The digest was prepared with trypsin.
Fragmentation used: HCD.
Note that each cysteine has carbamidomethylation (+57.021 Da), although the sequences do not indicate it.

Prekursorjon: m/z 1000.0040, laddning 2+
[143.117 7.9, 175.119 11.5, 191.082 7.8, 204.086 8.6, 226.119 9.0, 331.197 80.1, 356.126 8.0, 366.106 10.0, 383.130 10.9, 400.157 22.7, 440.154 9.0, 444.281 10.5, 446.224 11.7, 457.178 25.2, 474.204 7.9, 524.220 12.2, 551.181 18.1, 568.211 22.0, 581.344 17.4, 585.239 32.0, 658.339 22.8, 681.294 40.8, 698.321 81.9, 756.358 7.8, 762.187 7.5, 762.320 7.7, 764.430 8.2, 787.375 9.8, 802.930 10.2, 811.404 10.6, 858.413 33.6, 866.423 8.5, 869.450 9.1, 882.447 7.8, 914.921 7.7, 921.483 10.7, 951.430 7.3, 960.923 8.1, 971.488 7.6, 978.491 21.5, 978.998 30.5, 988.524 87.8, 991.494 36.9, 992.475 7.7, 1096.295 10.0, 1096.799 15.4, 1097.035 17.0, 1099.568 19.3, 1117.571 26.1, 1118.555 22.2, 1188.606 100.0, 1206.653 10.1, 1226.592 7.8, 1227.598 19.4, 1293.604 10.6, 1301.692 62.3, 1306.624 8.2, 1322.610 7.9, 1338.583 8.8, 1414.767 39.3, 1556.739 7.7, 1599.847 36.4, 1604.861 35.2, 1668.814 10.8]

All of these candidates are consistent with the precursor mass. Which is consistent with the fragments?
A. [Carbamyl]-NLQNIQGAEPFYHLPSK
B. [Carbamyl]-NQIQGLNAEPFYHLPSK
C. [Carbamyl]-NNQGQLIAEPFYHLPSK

[Carbamyl]-NNQGQLIAEPFYHLPSK, choice C. A count of matched b and y ions gives 10 for A, 10 for B and 17 for C.

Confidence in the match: 0.99
Peak assignments: 331.20 (y3), 444.28 (y4), 581.34 (y5), 988.52 (y8), 1117.57 (y9), 1188.61 (y10), 1301.69 (y11), 1414.77 (y12), 1599.85 (y14), 921.48 (y16^2), 400.16 (b3), 457.18 (b4), 585.24 (b5), 698.32 (b6), 811.40 (b7), 882.45 (b8), 1668.81 (b14), 971.49 (y8-17), 1099.57 (y9-18), 383.13 (b3-17), 440.15 (b4-17), 568.21 (b5-17), 681.29 (b6-17), 991.49 (precursor-17^2), 658.34 (internal PFYHL)